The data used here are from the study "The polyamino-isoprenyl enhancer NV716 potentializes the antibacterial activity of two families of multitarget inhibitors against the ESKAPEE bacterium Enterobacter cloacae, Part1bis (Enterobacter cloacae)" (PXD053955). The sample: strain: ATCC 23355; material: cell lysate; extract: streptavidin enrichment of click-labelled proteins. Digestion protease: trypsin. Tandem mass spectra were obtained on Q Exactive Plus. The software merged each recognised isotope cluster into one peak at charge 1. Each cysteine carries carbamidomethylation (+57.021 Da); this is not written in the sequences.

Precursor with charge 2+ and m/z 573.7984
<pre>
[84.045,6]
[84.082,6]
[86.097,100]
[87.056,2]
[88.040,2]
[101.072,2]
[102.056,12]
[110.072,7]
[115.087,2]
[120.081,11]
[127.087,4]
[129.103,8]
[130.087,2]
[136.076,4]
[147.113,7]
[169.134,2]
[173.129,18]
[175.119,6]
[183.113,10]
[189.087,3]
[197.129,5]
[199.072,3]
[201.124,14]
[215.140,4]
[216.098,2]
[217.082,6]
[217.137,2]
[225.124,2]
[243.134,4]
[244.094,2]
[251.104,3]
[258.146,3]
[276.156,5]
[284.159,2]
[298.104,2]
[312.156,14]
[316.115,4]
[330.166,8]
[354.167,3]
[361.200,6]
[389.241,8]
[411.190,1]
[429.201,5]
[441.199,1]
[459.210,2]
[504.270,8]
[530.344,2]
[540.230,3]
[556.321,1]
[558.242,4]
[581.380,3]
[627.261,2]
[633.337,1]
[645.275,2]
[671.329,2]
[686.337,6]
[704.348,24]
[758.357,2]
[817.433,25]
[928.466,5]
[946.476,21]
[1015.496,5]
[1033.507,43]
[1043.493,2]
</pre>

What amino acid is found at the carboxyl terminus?
Lysine, i.e. K.

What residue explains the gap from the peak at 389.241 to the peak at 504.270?
The distance between the peaks is 115.029, which fits the residue mass of aspartate (D), 115.027.

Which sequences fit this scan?
ISEIEADLEK, probability 0.99

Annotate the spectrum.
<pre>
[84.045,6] Imm-E-H2O
[84.082,6] Imm-K-NH3
[86.097,100] Imm-L/I
[87.056,2] ?
[88.040,2] Imm-D
[101.072,2] ?
[102.056,12] Imm-E
[110.072,7] ?
[115.087,2] ?
[120.081,11] ?
[127.087,4] ?
[129.103,8] y1-H2O
[130.087,2] y1-NH3
[136.076,4] ?
[147.113,7] y1
[169.134,2] ?
[173.129,18] a2
[175.119,6] ?
[183.113,10] b2-H2O
[189.087,3] int SE-CO
[197.129,5] ?
[199.072,3] int SE-H2O
[201.124,14] b2
[215.140,4] int EI-CO
[216.098,2] ?
[217.082,6] int SE
[217.137,2] ?
[225.124,2] int EI-H2O
[243.134,4] int EI
[244.094,2] ?
[251.104,3] ?
[258.146,3] y2-H2O
[276.156,5] y2
[284.159,2] ?
[298.104,2] int EAD-H2O
[312.156,14] b3-H2O
[316.115,4] int EAD
[330.166,8] b3
[354.167,3] ?
[361.200,6] ?
[389.241,8] y3
[411.190,1] ?
[429.201,5] int IEAD
[441.199,1] ?
[459.210,2] int SEIE
[504.270,8] y4
[530.344,2] ?
[540.230,3] ?
[556.321,1] ?
[558.242,4] ?
[581.380,3] ?
[627.261,2] ?
[633.337,1] ?
[645.275,2] ?
[671.329,2] ?
[686.337,6] y6-H2O
[704.348,24] y6
[758.357,2] b7
[817.433,25] y7
[928.466,5] y8-H2O
[946.476,21] y8
[1015.496,5] y9-H2O
[1033.507,43] y9
[1043.493,2] ?
</pre>

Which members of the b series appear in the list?
b2, b3 and b7.

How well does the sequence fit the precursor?
Calculated m/z: 573.7981; error: +0.6 ppm.

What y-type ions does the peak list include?
y1, y2, y3, y4, y6, y7, y8 and y9.